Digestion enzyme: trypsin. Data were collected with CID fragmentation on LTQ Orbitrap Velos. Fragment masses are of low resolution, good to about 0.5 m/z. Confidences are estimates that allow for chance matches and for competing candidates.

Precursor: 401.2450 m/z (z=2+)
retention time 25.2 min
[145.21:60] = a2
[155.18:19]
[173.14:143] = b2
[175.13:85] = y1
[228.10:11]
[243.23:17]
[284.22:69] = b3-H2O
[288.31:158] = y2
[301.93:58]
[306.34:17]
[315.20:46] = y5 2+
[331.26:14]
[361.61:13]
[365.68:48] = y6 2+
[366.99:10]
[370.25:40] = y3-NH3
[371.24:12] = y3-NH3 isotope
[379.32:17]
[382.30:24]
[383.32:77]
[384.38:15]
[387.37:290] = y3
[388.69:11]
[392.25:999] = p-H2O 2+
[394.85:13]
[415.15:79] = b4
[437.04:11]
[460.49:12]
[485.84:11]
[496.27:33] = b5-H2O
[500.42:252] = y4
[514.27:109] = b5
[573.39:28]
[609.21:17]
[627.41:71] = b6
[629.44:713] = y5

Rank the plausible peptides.
ATELVIR (almost certain)